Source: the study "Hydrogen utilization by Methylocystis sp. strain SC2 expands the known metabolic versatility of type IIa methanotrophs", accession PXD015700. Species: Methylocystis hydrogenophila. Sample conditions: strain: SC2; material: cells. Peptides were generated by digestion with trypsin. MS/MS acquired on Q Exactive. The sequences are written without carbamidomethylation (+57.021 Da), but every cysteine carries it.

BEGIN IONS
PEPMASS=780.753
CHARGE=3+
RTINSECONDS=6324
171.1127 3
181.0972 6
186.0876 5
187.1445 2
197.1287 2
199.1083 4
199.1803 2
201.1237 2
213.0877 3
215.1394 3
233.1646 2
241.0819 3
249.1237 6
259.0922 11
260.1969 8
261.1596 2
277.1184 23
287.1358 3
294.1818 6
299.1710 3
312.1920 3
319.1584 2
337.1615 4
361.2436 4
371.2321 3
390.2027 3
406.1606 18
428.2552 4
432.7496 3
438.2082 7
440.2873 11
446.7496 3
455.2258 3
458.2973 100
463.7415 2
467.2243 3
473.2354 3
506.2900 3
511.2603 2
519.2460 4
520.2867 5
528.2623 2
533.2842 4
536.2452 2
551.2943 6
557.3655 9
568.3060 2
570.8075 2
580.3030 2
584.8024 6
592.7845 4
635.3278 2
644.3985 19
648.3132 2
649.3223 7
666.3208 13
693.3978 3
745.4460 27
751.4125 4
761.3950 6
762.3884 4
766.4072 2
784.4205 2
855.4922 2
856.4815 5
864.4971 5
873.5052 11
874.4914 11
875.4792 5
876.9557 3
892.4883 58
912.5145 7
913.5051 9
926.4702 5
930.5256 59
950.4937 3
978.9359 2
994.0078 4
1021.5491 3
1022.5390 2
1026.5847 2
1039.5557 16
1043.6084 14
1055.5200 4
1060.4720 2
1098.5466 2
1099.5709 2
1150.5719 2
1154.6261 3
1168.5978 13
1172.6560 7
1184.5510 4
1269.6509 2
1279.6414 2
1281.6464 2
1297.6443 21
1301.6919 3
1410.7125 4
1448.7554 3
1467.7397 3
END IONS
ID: AQHTIDLIFEELGQTSVPTIK
Estimated confidence: high
Lower-ranked matches: n/a
Modified residues: none; Calculated mass: 2339.2373 Da; Explained intensity: 85%; Protein match: 2,3-bisphosphoglycerate-dependent phosphoglycerate mutase (gpmA, A0ABX6EDL8); Order not shown by the fragments: A1-H3, I20-K21
Matched peaks:
internal LG 171.1127
internal PT-H2O 181.0972
internal GQ 186.0876
internal TI-CO 187.1445
internal VP 197.1287
internal PT 199.1083
internal TI 215.1394
internal IF-CO 233.1646
internal EE-H2O 241.0819
internal FE-CO 249.1237
internal EE 259.0922
y2 260.1969
internal IF 261.1596
internal FE 277.1184
internal GQT 287.1358
internal PTI-H2O 294.1818
internal LGQ 299.1710
internal PTI 312.1920
b3 337.1615
y3 361.2436
b7 2+ 390.2027
internal FEE 406.1606
y8-H2O 2+ 428.2552
b4 438.2082
y4-H2O 440.2873
b8 2+ 446.7496
y4 458.2973
internal HTID 467.2243
internal IFEE 519.2460
b9 2+ 520.2867
b5-H2O 533.2842
b5 551.2943
y5 557.3655
b10 2+ 584.8024
y6 644.3985
b6-H2O 648.3132
b11 2+ 649.3223
b6 666.3208
y7 745.4460
b7-H2O 761.3950
y8-H2O 855.4922
y8-NH3 856.4815
a8 864.4971
y8 873.5052
b8 892.4883
y9-H2O 912.5145
y9-NH3 913.5051
y9 930.5256
b9-H2O 1021.5491
b9-NH3 1022.5390
y10-NH3 1026.5847
b9 1039.5557
y10 1043.6084
b10 1168.5978
y11 1172.6560
a11 1269.6509
b11-H2O 1279.6414
b11 1297.6443
y12 1301.6919
b12 1410.7125
y13 1448.7554
b13 1467.7397